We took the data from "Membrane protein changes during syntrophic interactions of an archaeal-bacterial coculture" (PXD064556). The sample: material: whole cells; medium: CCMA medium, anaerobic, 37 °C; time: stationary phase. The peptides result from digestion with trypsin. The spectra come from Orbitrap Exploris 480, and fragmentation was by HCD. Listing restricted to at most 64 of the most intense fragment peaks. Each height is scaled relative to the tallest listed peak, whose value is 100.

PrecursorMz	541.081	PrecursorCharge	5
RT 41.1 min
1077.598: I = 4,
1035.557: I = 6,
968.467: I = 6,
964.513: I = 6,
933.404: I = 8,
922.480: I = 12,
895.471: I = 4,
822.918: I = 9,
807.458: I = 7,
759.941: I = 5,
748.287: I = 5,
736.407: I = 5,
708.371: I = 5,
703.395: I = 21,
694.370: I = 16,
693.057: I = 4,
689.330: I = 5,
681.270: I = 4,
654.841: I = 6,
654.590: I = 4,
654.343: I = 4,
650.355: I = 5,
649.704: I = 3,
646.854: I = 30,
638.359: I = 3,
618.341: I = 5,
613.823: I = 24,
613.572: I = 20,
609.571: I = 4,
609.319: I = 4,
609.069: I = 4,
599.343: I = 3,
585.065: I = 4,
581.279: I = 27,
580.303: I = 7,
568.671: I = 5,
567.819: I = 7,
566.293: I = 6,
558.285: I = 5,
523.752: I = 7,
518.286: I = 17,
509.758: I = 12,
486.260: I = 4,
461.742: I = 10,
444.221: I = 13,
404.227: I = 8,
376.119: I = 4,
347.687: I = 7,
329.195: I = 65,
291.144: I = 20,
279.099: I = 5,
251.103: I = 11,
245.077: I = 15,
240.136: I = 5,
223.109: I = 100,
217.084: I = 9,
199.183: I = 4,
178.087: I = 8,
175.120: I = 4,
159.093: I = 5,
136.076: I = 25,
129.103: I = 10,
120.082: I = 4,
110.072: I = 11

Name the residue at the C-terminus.
Arginine, R.

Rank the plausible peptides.
SYDEMEKDGKILGTVIDILHDPGR
Probability correct: 0.99
Competing matches: -

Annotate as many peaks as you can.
{"imm H": 110.072, "imm Y": 136.076, "y1": 175.120, "internal DE-28": 217.084, "a2": 223.109, "internal DE": 245.077, "b2": 251.103, "internal YD": 279.099, "y5^2+": 291.144, "y3": 329.195, "y6^2+": 347.687, "internal DEM": 376.119, "y7^2+": 404.227, "y4": 444.221, "y8^2+": 461.742, "y9^2+": 518.286, "y10^2+": 567.819, "y16^3+": 568.671, "y5": 581.279, "y11^2+": 618.341, "y12^2+": 646.854, "y18^3+": 649.704, "y6": 694.370, "y13^2+": 703.395, "y20^3+": 736.407, "y14^2+": 759.941, "y7": 807.458, "y8": 922.480, "y9": 1035.557}

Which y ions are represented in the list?
y1, y3, y4, y5, y6, y7, y8, y9, y10, y11, y12, y13, y14, y16, y18 and y20.

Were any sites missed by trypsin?
2 in total, after K7 and K10.

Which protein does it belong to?
Large ribosomal subunit protein uL2 (rpl2, Q6LX08, Methanococcus maripaludis), residues 32 to 55.